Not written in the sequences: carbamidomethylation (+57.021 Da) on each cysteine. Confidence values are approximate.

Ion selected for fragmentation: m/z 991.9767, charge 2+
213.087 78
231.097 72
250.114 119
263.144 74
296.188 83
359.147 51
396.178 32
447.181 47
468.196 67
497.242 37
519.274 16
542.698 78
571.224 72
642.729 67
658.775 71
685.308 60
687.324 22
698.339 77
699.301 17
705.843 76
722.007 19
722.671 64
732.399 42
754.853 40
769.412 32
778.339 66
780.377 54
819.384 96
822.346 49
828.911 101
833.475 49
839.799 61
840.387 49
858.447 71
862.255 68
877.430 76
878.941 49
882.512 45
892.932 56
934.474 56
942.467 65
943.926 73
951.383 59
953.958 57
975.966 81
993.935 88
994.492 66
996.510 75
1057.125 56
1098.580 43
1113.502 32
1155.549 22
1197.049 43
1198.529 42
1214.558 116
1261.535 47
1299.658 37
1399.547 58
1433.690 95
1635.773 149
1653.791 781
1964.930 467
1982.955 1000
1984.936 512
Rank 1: ETVPEENTSNIAHLWDK
Match confidence: 90%
Calculated mass: 1981.9381 Da
Precursor mass error: +0.4 ppm
Explained intensity: 38%
From protein: Intermembrane lipid transfer protein VPS13A (Vps13a, Q5H8C4)
Species: Mus musculus
Annotated peaks:
213.087 → b2-H2O+
231.097 → b2+
685.308 → b6+
705.843 → y12-NH3++
769.412 → y6+
996.510 → y8+
1214.558 → b11+
1635.773 → y14-H2O+
1653.791 → y14+
1982.955 → prec+

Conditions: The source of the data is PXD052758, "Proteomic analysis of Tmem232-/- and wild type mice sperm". The sample was sourced from Mus musculus. The sample: material: sperm from caudal epididymis; time: 8 weeks old; multiplexed genotypes: Tmem232 knockout and wild type. Digestion of the proteins employed trypsin. The peptides were measured on timsTOF Pro. Note that fragments of known charge are reported as if singly charged.